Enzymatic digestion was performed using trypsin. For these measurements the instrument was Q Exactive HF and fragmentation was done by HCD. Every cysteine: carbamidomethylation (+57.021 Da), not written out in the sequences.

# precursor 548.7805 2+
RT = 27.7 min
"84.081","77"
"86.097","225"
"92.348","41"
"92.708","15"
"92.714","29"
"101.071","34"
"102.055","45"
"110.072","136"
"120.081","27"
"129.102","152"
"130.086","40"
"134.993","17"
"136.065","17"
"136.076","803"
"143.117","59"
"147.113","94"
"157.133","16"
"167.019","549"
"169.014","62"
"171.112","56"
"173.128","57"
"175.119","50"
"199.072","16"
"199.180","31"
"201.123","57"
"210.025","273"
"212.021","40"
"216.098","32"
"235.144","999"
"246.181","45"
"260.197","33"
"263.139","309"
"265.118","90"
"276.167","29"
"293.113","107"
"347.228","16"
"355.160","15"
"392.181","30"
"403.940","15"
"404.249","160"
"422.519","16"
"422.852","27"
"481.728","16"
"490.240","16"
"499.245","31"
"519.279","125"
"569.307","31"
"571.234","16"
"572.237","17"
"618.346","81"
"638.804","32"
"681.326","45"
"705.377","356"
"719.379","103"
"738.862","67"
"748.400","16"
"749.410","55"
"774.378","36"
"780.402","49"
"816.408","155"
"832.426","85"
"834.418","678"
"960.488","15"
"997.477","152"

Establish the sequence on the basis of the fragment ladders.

Neutral precursor mass: 1095.546 Da, from m/z 548.7805 at charge 2+.

y ladder, starting at 19.018 for water plus a proton, read from the C-terminus:
y1 147.113: +128.095 = K
y2 246.181: +99.068 = V
y3 347.228: +101.047 = T
y4 404.249: +57.021 = G
y5 519.279: +115.030 = D
y6 618.346: +99.067 = V
y7 705.377: +87.031 = S
y8 834.418: +129.041 = E
y9 997.477: +163.059 = Y
The gap from the last y ion to the whole peptide (MH+) is 99.08, which corresponds to V

Take a proton (1.007) as the start and read the b series from the N-terminus:
b2 263.139: +262.132 = maybe V + Y; order not shown
b3 392.181: +129.042 = E

VYESVDGTVK is the matched peptide, and its calculated mass is 1095.545 Da.

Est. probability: 99%
Explained peaks: 147.11 = y1+ +K; 246.18 = y2+ +V; 347.23 = y3+ +T; 404.25 = y4+ +G; 519.28 = y5+ +D; 618.35 = y6+ +V; 705.38 = y7+ +S; 834.42 = y8+ +E; 997.48 = y9+ +Y; 499.25 = y9++; 263.14 = b2+ +VY; 392.18 = b3+ +E; 129.10 = y1-H2O+; 130.09 = y1-NH3+; 816.41 = y8-H2O+; 490.24 = y9-H2O++; 235.14 = a2+; 173.13 = int TV-CO; 201.12 = int TV; 265.12 = int YE-CO; 293.11 = int YE; 84.08 = Imm-K-NH3; 102.06 = Imm-E; 136.08 = Imm-Y